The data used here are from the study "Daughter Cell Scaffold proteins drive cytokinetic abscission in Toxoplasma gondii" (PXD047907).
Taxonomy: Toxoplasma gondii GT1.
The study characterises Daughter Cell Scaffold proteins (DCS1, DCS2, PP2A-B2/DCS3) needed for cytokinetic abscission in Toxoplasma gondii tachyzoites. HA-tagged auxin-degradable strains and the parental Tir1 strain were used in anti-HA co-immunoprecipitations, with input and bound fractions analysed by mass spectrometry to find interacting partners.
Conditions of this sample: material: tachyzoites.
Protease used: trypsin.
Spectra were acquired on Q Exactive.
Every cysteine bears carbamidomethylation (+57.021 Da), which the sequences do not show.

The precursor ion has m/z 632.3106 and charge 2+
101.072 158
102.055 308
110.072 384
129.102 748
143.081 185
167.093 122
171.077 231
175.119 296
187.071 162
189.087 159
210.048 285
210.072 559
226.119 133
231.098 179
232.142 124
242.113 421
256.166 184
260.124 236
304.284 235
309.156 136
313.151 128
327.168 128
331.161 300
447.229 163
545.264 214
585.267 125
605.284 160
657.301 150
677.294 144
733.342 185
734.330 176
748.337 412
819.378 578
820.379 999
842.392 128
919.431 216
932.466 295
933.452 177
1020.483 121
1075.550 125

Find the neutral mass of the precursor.
M = (m/z − 1.00728) × 2 = 1262.607 Da.

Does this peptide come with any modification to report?
None.

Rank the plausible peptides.
1. GVSTVSQGCAAAR (98%)

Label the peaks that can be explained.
{"immonium Q": 101.072, "a2": 129.102, "y1": 175.119, "b3-H2O": 226.119, "b4-H2O": 327.168, "y11-H2O^2": 545.264, "y6": 605.284, "y7": 733.342, "y8": 820.379, "y9": 919.431, "y10": 1020.483}
Further peaks fit a co-eluting peptide: STAALAANCNAAK, charge 2, m/z 631.81; its peaks: b2 189.087, b3 260.124, b4 331.161, y7 748.337, y8 819.378, y9 932.466